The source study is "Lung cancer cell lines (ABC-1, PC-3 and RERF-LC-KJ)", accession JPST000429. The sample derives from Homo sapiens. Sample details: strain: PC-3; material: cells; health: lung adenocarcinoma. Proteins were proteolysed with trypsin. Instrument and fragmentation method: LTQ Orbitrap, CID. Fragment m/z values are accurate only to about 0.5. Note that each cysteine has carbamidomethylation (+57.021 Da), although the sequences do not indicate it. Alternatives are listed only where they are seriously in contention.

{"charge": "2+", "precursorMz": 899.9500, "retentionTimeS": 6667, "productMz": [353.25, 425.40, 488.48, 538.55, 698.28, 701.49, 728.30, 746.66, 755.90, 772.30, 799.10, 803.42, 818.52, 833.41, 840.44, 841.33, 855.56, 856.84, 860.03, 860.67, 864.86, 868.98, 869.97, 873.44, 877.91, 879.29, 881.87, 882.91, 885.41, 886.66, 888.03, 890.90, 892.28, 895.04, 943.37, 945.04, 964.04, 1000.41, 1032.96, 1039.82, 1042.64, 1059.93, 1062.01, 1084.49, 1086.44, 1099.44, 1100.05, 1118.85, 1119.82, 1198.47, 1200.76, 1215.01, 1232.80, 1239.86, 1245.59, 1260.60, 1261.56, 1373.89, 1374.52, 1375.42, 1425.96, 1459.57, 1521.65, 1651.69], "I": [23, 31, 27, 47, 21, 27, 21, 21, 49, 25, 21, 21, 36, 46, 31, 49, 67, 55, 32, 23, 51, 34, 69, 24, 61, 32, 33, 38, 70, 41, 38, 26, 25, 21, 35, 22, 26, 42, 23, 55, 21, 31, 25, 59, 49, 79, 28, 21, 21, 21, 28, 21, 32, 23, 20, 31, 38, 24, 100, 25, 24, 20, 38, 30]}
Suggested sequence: (+43.01)-VLEDVTGEEFVLFMK
Reliability: highly likely
Modified residues: carbamylation on the N-terminus
Precursor error: -0.2 ppm
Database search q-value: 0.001
Protein match: Apoptosis inhibitor 5 (API5, Q9BZZ5)
Location: 182-196
Annotated peaks: y3 425.40 | y8 1042.64 | y9 1099.44 | y10 1200.76 | y13 2+ 772.30 | b11 1261.56 | b12 1374.52 | b13 1521.65 | prec-H2O 2+ 890.90 | b12 isotope 1375.42